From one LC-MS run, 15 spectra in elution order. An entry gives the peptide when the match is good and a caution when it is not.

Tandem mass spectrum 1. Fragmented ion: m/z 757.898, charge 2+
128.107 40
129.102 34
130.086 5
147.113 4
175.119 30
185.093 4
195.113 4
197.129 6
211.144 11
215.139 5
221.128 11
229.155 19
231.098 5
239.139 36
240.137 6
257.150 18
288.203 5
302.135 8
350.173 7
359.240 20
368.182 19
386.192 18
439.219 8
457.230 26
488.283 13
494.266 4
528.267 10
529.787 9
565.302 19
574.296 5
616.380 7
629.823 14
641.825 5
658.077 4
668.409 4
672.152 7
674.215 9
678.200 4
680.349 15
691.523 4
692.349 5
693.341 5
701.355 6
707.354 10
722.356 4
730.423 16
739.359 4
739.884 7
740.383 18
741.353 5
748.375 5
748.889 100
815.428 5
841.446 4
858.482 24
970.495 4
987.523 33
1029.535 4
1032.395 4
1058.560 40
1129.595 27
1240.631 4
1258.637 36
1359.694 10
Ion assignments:
mz,ion
748.889,prec-H2O(2+)
1058.560,y(9)
128.107,a(1)
239.139,b(2)-H2O
1258.637,y(11)
987.523,y(8)
175.119,y(1)
1129.595,y(10)
457.230,b(4)
858.482,y(7)
359.240,y(3)
368.182,b(3)-H2O
565.302,y(10)(2+)
229.155,a(2)
257.150,b(2)
386.192,b(3)
730.423,y(6)
680.349,y(12)(2+)
629.823,y(11)(2+)
488.283,y(4)
528.267,b(5)
1359.694,y(12)
529.787,y(9)(2+)
439.219,b(4)-H2O
302.135,internal-TEA
616.380,y(5)
288.203,y(2)
231.098,internal-TE
970.495,y(8)-NH3
1240.631,y(11)-H2O
494.266,y(8)(2+)
841.446,y(7)-NH3
Top candidate: [Acetyl]-LTEAAEQNKEAIR
Estimated probability: 80%

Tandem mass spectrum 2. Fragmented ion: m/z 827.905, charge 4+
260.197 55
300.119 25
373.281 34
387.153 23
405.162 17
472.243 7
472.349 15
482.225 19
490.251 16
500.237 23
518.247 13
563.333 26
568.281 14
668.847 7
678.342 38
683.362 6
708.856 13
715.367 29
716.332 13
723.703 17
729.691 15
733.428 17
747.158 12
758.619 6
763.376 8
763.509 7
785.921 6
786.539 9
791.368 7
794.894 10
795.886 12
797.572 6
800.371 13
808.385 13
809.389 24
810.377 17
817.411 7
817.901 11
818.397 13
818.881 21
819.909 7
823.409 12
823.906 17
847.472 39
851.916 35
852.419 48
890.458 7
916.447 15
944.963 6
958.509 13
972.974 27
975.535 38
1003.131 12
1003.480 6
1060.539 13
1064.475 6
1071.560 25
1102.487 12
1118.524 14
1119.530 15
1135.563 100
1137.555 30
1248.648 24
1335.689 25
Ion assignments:
mz,ion
852.419,y(18)(2+) M+1
851.916,y(18)(2+)
972.974,y(22)(2+)
563.333,y(5)
823.906,y(17)(2+) M+1
568.281,y(18)(3+)
823.409,y(17)(2+)
1102.487,b(27)(2+)
794.894,y(16)(2+)
890.458,b(9)
Top candidate: LGEPPPLGEGGGGGGEGGGAGGGSGEREGGAPQPPPPR picked at isotope +3
Estimated probability: 60%

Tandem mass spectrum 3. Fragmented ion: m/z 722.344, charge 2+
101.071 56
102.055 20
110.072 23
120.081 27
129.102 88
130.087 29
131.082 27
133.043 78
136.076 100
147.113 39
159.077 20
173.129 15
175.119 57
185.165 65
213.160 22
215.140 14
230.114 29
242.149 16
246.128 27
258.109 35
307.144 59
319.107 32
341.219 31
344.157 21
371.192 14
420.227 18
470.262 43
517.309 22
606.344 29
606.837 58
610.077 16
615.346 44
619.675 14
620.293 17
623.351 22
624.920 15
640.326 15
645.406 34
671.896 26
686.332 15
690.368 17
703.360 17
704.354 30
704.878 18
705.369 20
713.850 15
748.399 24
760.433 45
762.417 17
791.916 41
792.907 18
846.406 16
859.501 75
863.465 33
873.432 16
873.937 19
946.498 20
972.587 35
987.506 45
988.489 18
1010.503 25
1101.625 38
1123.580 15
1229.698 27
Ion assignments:
mz,ion
129.102,y(1)-H2O
133.043,imm(C(cam))
307.144,y(2)
101.071,imm(Q)
147.113,y(1)
863.465,y(7)
319.107,b(3)
130.087,y(1)-NH3
131.082,a(2)
1010.503,y(8)
946.498,y(8)-CH4SO
159.077,b(2)
420.227,y(3)
762.417,y(6)
1123.580,y(9)
Top candidate: SAC[Carbamidomethyl]LM[Oxidation]TTQLIC[Carbamidomethyl]K picked at isotope +2
Estimated probability: 90%
Explained intensity: 28% | Bond coverage: 8 of 11

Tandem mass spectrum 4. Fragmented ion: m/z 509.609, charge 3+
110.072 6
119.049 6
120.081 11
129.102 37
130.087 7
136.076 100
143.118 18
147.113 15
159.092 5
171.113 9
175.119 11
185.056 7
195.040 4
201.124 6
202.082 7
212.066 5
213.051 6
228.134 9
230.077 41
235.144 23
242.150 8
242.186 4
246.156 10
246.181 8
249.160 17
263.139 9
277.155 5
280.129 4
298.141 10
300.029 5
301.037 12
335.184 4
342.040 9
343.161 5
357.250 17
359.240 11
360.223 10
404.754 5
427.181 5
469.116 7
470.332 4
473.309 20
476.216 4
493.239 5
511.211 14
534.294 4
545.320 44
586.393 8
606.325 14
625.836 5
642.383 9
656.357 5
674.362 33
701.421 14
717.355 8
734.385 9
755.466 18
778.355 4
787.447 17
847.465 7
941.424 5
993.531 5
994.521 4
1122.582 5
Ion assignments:
mz,ion
136.076,imm(Y)
129.102,y(1)-H2O
473.309,y(4)
249.160,a(2)
147.113,y(1)
701.421,y(6)
360.223,y(3)
586.393,y(5)
246.181,y(2)
130.087,y(1)-NH3
625.836,y(10)(2+)
277.155,b(2)
941.424,b(7)
993.531,y(8)
534.294,b(4)
Top candidate: YLKEYQ[Deamidated]DLLNVK
Estimated probability: 98%
Explained intensity: 34% | Bond coverage: 8 of 11

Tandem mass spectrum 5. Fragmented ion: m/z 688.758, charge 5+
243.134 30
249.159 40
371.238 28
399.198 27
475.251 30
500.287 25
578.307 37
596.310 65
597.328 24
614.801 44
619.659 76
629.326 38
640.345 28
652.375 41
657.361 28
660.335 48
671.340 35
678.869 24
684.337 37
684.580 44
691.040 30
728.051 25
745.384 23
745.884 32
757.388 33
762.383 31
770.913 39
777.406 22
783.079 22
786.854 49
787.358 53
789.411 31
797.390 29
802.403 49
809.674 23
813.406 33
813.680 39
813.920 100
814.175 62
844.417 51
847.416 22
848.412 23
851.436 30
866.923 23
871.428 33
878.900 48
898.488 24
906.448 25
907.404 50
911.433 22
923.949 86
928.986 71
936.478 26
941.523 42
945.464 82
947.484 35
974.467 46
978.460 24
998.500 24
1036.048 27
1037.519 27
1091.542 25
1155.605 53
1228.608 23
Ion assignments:
mz,ion
619.659,y(18)(3+)
928.986,y(18)(2+)
596.310,y(12)(2+)
660.335,y(7)
475.251,y(5)
691.040,y(20)(3+)
797.390,y(8)
657.361,y(19)(3+)
1036.048,y(20)(2+)
399.198,y(8)(2+)
1091.542,b(10)
978.460,b(9)
Top candidate: GQGDYSKIEIFQTLPVREPSPPSIHGQPSSGK picked at isotope +3
Estimated probability: 85%
Next best: GQGDYSKIEIFQ[Deamidated]TLPVREPSPPSIHGQPSSGK picked at isotope +2, probability 5%
Explained intensity: 20% | Bond coverage: 9 of 31

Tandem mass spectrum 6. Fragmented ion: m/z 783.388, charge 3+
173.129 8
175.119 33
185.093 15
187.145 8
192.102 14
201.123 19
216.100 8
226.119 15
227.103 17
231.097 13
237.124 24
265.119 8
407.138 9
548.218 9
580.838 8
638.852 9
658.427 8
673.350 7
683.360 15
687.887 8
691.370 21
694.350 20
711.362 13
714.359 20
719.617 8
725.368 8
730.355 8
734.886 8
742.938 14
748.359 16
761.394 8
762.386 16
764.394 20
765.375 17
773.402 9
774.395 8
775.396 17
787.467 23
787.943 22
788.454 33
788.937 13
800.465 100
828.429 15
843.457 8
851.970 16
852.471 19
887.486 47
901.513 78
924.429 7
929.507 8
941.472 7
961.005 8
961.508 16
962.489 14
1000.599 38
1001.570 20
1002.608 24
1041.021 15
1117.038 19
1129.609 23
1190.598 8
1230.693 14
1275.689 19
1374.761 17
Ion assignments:
mz,ion
887.486,y(17)(2+)
175.119,y(1)
1002.608,y(9)
237.124,a(2)
787.467,y(7)
787.943,y(15)(2+)
694.350,y(19)(3+)
1275.689,y(12)
852.471,y(16)(2+) M+1
1374.761,y(13)
961.508,y(18)(2+) M+1
851.970,y(16)(2+)
1041.021,y(19)(2+)
407.138,b(3)-H2O
843.457,y(16)-NH3(2+)
687.887,y(13)(2+)
658.427,y(6)
961.005,y(18)(2+)
265.119,b(2)
580.838,y(11)(2+)
Top candidate: YTC[Carbamidomethyl]M[Oxidation]AQTVVDSASKEATVLVR picked at isotope +3
Estimated probability: 99%
Explained intensity: 32% | Bond coverage: 12 of 20 | Taxon: Homo sapiens

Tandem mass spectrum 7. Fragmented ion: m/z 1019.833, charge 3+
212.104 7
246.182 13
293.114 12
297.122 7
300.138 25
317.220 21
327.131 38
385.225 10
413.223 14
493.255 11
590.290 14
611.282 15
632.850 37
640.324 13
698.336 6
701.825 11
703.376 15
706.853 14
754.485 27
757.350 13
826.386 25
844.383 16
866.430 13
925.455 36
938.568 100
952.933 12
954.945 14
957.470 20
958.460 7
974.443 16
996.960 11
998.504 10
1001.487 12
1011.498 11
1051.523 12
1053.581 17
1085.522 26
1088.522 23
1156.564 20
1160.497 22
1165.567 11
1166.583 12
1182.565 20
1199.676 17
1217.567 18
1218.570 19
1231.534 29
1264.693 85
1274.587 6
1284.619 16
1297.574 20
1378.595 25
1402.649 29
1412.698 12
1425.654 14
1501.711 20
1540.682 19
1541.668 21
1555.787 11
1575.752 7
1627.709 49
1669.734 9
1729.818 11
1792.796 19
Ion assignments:
mz,ion
938.568,y(9)
1264.693,y(12)
327.131,internal-PND
632.850,y(12)(2+)
925.455,b(10)
1402.649,b(14)
754.485,y(7)
826.386,b(9)
1088.522,b(11)
317.220,y(3)
1501.711,b(15)
1218.570,b(12) M+1
1792.796,b(18)
1217.567,b(12)
640.324,b(7)
246.182,y(2)
293.114,internal-YE
1555.787,y(15)
701.825,b(14)(2+)
493.255,b(6)
212.104,internal-PN
1274.587,b(13)
Top candidate: GLGHGAFGEVYEGQVSGM[Oxidation]PNDPSPLQVAVK picked at isotope +1
Estimated probability: 99%
Explained intensity: 47% | Bond coverage: 14 of 29

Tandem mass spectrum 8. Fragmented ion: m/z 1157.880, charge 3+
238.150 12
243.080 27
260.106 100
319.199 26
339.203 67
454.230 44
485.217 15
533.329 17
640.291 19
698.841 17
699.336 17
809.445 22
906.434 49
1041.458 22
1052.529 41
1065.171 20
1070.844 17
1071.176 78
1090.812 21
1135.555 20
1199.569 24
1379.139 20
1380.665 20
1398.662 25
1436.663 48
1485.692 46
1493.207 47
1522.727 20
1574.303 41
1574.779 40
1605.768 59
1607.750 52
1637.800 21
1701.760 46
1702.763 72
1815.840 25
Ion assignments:
mz,ion
260.106,b(2)
1071.176,y(29)(3+) M+1
1702.763,y(15) M+1
339.203,internal-PQI
1605.768,y(29)(2+)
1436.663,y(26)(2+)
1493.207,y(27)(2+)
1485.692,y(13)
1701.760,y(15)
454.230,internal-PQID
1052.529,y(9)
319.199,y(3)
1398.662,y(12)
1199.569,y(10)
809.445,y(7)
1379.139,y(25)(2+)
1380.665,y(12)-H2O
640.291,internal-PQIDAD
533.329,y(5)
1070.844,y(29)(3+)
485.217,b(4)
Top candidate: VC[Carbamidomethyl]PQIDADNATDNKIISESAQM[Oxidation]NEFETLTAK picked at isotope +2
Estimated probability: 90%
Explained intensity: 68% | Bond coverage: 12 of 30 | Taxon: Homo sapiens

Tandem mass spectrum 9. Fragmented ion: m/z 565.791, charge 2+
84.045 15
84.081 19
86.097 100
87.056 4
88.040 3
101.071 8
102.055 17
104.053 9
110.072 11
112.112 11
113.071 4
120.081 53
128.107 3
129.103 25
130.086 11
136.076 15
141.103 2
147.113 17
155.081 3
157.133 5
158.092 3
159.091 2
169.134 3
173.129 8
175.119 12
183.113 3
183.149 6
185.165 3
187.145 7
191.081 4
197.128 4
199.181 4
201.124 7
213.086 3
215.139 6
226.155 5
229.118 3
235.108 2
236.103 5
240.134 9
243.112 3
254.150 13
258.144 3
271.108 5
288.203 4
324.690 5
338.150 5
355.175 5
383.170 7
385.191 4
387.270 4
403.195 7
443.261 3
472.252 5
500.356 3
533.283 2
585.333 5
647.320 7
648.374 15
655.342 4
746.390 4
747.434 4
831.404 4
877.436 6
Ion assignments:
mz,ion
86.097,imm(L/I)
129.103,y(1)-H2O
84.081,imm(K-NH3)
147.113,y(1)
102.055,imm(E)
84.045,imm(E-H2O)
254.150,b(2)
130.086,y(1)-NH3
112.112,a(1)
104.053,imm(M)
647.320,y(5)
877.436,y(7)
226.155,a(2)
746.390,y(6)
87.056,imm(N)
385.191,b(3)
258.144,y(2)-H2O
Top candidate: [Delta:H(2)C(2)]-INMVEELEK
Estimated probability: 50%

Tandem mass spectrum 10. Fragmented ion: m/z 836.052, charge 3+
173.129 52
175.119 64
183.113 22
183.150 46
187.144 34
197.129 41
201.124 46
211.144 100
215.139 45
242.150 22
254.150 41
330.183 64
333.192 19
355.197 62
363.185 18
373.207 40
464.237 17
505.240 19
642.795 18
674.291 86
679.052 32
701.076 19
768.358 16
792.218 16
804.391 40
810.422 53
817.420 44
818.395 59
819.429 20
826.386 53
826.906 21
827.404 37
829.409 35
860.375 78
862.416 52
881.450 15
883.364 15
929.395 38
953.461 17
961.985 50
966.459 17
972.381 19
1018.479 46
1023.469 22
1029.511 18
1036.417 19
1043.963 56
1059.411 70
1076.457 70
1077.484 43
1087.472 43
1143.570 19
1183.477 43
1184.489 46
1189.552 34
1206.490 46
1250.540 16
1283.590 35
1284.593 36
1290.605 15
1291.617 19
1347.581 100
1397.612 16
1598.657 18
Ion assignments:
mz,ion
1059.411,y(9)
330.183,b(3)-H2O
1043.963,y(17)(2+)
173.129,a(2)
201.124,b(2)
1206.490,y(10)
183.113,b(2)-H2O
972.381,y(8)
363.185,y(3)
464.237,y(4)
Top candidate: VTFAPTYKYDLFSDDYDTSEK picked at isotope +1
Estimated probability: 90%
Explained intensity: 17% | Bond coverage: 7 of 20 | Taxon: Homo sapiens

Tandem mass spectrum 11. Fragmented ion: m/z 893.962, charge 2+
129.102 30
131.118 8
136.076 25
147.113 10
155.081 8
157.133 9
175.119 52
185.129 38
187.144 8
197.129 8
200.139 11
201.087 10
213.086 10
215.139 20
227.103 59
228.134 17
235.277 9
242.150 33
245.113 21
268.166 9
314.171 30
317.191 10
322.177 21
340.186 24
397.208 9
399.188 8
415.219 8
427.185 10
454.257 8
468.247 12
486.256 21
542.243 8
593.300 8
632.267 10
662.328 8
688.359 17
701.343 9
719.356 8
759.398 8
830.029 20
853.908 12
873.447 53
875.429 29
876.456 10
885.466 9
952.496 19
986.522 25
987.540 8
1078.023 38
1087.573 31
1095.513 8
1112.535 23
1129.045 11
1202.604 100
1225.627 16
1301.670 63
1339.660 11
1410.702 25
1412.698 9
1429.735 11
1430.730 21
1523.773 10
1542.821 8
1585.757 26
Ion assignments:
mz,ion
1202.604,y(11)
1301.670,y(12)
227.103,b(2)-H2O
873.447,y(8)
175.119,y(1)
185.129,internal-LA
242.150,internal-LQ
1087.573,y(10)
314.171,internal-AEL
986.522,y(9)
340.186,b(3)-H2O
486.256,b(4)
245.113,b(2)
215.139,internal-TL
228.134,internal-QV
688.359,y(6)
468.247,b(4)-H2O
200.139,internal-QV-CO
1429.735,y(13)
201.087,internal-AE
1412.698,y(13)-NH3
157.133,internal-LA-CO
1542.821,y(14)
759.398,y(7)
187.144,internal-TL-CO
593.300,y(11)-NH3(2+)
197.129,internal-TL-H2O
Top candidate: [Acetyl]-TTLQVDTLNAELAAER
Estimated probability: 80%

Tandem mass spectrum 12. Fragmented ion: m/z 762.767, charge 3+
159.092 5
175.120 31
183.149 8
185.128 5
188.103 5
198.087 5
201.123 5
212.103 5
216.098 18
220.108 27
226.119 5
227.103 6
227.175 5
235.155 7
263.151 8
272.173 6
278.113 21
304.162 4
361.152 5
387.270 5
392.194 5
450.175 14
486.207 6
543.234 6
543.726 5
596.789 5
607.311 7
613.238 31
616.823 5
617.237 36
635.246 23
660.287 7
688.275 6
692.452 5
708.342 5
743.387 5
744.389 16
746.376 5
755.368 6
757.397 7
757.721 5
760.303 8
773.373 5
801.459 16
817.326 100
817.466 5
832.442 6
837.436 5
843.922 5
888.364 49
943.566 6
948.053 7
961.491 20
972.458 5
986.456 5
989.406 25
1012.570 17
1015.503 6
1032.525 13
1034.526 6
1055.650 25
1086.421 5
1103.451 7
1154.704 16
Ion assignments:
mz,ion
175.120,y(1)
1055.650,y(9)
1012.570,y(17)(2+)
1154.704,y(10)
263.151,b(2)
607.311,b(10)-H2O(2+)
948.053,y(16)(2+)
235.155,a(2)
392.194,b(3)
986.456,b(8)-H2O
837.436,b(14)(2+)
387.270,y(3)
Top candidate: [Delta:H(2)C(2)]-VHELEQQNKVLEAELLVLR
Estimated probability: 35%

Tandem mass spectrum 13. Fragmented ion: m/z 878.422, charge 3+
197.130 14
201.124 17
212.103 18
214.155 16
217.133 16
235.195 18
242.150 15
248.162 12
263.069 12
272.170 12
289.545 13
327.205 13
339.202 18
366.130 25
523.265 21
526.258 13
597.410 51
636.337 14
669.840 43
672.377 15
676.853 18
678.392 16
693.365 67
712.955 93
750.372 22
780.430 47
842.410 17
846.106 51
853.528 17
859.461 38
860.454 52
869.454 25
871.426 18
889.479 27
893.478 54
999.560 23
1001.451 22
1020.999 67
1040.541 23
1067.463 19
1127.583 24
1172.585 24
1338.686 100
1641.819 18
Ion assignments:
mz,ion
1338.686,y(12)
693.365,y(6)
893.478,y(8)
669.840,y(12)(2+)
1127.583,y(10)
1040.541,y(9)
523.265,y(4)
1067.463,b(10)
636.337,y(5)
Top candidate: SSFGGVQM[Oxidation]EQVQPNSFSLGIFNSR picked at isotope +1
Estimated probability: 85%
Explained intensity: 29% | Bond coverage: 8 of 23 | Taxon: Homo sapiens

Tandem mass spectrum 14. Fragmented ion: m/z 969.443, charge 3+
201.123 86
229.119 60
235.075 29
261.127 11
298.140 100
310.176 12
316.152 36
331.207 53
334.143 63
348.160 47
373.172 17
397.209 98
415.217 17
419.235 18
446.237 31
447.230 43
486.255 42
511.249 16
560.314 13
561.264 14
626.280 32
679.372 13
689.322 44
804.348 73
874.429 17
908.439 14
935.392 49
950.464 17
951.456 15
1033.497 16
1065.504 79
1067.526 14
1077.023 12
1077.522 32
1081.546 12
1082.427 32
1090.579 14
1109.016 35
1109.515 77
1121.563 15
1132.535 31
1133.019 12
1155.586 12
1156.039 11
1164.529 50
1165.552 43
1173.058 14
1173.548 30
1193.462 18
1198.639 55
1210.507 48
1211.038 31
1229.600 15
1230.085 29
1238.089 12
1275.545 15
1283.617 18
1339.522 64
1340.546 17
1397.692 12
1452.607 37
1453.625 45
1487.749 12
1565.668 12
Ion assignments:
mz,ion
298.140,b(3)-H2O
397.209,b(4)-H2O
201.123,a(2)
804.348,y(7)
1339.522,y(11)
229.119,b(2)
331.207,y(3)
935.392,y(8)
689.322,y(6)
486.255,b(5)
1452.607,y(12)
316.152,b(3)
1082.427,y(9)
1211.038,y(21)(2+)
446.237,y(4)
1193.462,y(10)-NH3
415.217,b(4)
561.264,y(5)
Top candidate: DISVAPLN[Deamidated]ADDQTLLEQM[Oxidation]MDQDDGVR
Estimated probability: 50%
Next best: DISVAPLNADDQTLLEQM[Oxidation]MDQDDGVR picked at isotope +1, probability 20%; DISVAPLNADDQ[Deamidated]TLLEQM[Oxidation]MDQDDGVR, probability 15%
Taxon: Homo sapiens

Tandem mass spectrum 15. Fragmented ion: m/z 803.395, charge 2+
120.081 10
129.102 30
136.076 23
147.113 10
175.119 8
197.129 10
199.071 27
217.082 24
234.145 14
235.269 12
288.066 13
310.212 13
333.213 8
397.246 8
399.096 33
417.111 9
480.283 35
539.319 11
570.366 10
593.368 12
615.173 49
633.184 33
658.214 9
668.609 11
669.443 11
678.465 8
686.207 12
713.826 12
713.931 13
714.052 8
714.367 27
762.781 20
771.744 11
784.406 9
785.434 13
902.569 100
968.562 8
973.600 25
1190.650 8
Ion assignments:
mz,ion
902.569,y(8)
615.173,b(6)-H2O
480.283,y(4)
399.096,b(4)-H2O
633.184,b(6)
129.102,y(1)-H2O
199.071,internal-SE-H2O
973.600,y(9)
217.082,internal-SE
234.145,y(2)
310.212,internal-PVI
288.066,b(3)
593.368,y(5)
686.207,b(7)-H2O
197.129,internal-PV
570.366,internal-PVIIF
147.113,y(1)
120.081,imm(F)
417.111,b(4)
333.213,y(3)
Top candidate: C[Pyro-carbamidomethyl]GSEDTAPVIIFVSK
Estimated probability: 70%

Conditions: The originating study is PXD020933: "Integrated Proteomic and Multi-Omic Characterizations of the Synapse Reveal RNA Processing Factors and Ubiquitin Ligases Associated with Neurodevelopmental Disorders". Organisms in this study: Homo sapiens and Mus musculus. The study maps the composition of the excitatory synapse by proteomics of postsynaptic density (PSD) preparations from human iPSC-derived induced neurons and third-trimester fetal human cortex. It also maps the interactors of the neurodevelopmental disorder proteins CUL3 and DDX3X by immunoprecipitation from adult mouse cortex, with IgG as control. Experimental condition: strain: hiPSC-derived induced neurons; material: induced neurons; time: 3 weeks; extract: postsynaptic density fraction. Proteolysis: trypsin. Acquisition details: instrument Q Exactive, fragmentation HCD.